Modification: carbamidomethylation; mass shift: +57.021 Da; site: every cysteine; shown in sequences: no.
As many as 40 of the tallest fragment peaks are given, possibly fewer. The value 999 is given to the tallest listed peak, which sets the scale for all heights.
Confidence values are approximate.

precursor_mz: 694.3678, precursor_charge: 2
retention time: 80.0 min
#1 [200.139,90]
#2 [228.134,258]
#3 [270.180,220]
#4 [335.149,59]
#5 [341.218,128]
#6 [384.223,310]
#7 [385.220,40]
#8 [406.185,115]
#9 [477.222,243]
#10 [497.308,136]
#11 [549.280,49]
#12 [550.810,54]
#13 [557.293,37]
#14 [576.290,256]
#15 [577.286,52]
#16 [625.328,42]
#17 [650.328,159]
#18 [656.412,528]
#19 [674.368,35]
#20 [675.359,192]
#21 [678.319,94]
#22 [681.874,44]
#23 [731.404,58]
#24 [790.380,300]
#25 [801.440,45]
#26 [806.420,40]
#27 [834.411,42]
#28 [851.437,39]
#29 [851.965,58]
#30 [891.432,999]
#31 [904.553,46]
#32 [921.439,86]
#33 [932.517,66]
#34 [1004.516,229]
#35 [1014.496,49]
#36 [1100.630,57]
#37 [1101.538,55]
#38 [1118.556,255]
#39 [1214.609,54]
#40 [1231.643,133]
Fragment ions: 335.149 (y2 +CR) | 406.185 (y3 +A) | 477.222 (y4 +A) | 576.290 (y5 +V) | 675.359 (y6 +V) | 790.380 (y7 +D) | 891.432 (y8 +T) | 1004.516 (y9 +I) | 1118.556 (y10 +N) | 1231.643 (y11 +L) | 270.180 (b2 +[Carbamyl]-IL) | 384.223 (b3 +N) | 497.308 (b4 +I) | 1101.538 (y10-NH3) | 1214.609 (y11-NH3) | 200.139 (internal LN-CO) | 228.134 (internal LN) | 341.218 (internal LNI)
Peptide: [Carbamyl]-ILNITDVVAACR (99%)
PTMs: carbamylation on the N-terminus; Formula: C58H102N18O19S; Calculated monoisotopic mass: 1386.7289 Da; Error: -5.7 ppm; Intensity explained: 70%; Bond coverage: 10 of 11; From protein: Nipped-B-like protein (NIPBL, Q6KC79); Observed mass: 1386.721 Da; Order not fixed by the main ion series: C11-R12

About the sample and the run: Source organism: Homo sapiens. The sample: strain: BT-474; material: cultured breast cancer cells; extract: full proteome, hydrophilic strong anion exchange fractionation; fraction: 5. Enzymatic digestion was performed using trypsin. Precursor fragmentation: HCD.